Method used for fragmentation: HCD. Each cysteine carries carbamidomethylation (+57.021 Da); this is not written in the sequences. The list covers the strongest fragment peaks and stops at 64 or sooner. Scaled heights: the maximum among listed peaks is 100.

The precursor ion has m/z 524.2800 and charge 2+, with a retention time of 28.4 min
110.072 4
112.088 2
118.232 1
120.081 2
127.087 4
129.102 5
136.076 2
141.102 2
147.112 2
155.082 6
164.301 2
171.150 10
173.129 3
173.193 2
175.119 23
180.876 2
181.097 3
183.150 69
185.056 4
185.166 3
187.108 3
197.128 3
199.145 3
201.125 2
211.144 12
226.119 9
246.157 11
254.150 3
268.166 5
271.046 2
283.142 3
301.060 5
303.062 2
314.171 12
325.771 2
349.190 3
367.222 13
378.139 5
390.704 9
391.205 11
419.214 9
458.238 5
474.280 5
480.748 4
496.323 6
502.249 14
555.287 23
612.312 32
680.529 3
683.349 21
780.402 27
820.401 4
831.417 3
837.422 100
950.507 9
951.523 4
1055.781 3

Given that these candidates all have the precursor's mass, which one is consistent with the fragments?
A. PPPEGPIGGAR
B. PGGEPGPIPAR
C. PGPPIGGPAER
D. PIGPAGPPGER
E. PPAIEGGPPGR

Answer: D
Counting the matched b and y ions gives 3 for A, 4 for B, 4 for C, 12 for D and 2 for E.

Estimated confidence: 0.90
Fragment matches: 837.422 is y(9) | 183.150 is a(2) | 612.312 is y(6) | 780.402 is y(8) | 555.287 is y(5) | 175.119 is y(1) | 683.349 is y(7) | 211.144 is b(2) | 950.507 is y(10) | 226.119 is internal GPA | 419.214 is y(9)++ | 390.704 is y(8)++ | 155.082 is internal GP | 268.166 is b(3) | 458.238 is y(4) | 820.401 is y(9)-NH3 | 127.087 is internal GP-CO | 283.142 is internal GPAG | 112.088 is immonium R-NH3